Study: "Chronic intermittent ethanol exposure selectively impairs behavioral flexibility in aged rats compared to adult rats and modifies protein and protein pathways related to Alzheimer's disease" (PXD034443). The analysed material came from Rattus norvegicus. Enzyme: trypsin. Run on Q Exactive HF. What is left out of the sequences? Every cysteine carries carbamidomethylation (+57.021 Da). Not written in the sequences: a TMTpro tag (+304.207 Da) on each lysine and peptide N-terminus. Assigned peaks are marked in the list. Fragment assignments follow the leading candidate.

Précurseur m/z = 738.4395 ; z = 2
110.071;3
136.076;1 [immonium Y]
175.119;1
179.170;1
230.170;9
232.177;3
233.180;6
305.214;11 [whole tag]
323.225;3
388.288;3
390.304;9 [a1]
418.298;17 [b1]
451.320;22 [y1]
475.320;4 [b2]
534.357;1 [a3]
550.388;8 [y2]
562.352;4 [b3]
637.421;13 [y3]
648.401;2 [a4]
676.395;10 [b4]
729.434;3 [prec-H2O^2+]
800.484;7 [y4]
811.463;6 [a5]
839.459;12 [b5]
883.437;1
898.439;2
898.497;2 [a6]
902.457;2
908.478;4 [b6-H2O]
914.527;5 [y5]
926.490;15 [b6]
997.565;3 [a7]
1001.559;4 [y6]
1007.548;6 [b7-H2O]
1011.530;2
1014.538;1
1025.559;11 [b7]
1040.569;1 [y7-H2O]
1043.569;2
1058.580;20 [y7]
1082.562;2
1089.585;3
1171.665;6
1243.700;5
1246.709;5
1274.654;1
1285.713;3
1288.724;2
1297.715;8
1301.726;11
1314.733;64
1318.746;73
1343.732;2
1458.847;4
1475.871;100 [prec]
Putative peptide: IGSNYSVK, 0.99
Modifications: only the fixed ones
Elemental formula: C54[13C]14H112N12[15N]4O19
Precursor mass error: +0.3 ppm
Explained intensity: 57%
Bonds covered: 7 of 7